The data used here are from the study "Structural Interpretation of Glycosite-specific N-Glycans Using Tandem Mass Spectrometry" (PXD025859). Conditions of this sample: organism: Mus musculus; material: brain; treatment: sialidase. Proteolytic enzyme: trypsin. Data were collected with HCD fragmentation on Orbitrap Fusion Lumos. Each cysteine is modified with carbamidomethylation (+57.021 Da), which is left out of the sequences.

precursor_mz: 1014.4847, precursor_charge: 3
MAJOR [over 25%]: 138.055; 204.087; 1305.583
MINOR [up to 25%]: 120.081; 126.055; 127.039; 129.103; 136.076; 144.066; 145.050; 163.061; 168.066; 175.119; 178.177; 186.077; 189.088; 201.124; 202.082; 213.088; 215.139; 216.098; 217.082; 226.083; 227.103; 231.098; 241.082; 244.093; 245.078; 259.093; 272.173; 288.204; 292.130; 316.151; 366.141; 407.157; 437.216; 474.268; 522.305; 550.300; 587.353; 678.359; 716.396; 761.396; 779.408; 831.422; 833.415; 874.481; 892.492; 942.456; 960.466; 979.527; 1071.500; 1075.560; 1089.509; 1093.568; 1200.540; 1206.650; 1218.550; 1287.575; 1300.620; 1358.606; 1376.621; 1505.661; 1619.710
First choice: AVQ(deam)HLQTISNLSENQ(deam)ASEEEDELGELR
Match confidence: 0.80
Other candidates: AVQ(deam)HLQTISNLSEN(deam)QASEEEDELGELR (0.10)
The doubt is over which residue is modified.
Protein's organism: Mus musculus; Neutral mass: 3040.432 Da
Assignments (best match): {"y1": 175.119, "int(SE-28)": 189.088, "int(IS)": 201.124, "int(SN)": 202.082, "int(TI)": 215.139, "int(EN-28)": 216.098, "int(SE)": 217.082, "int(EN-18)": 226.083, "int(EE-28)": 231.098, "int(EE-18)": 241.082, "int(EN)": 244.093, "int(ED)": 245.078, "int(EE)": 259.093, "y2": 288.204, "b4": 437.216, "y4": 474.268, "a5": 522.305, "b5": 550.300, "y5": 587.353, "b6": 678.359, "y6": 716.396, "b7-18": 761.396, "b7": 779.408, "y7": 831.422, "b15^2": 833.415, "b8-18": 874.481, "b8": 892.492, "y8-18": 942.456, "y8": 960.466, "b9": 979.527, "y9-18": 1071.500, "b10-18": 1075.560, "y9": 1089.509, "b10": 1093.568, "y10-18": 1200.540, "b11": 1206.650, "y10": 1218.550, "y11-18": 1287.575, "y11": 1305.583, "y12-18": 1358.606, "y12": 1376.621, "y13": 1505.661, "y14": 1619.710}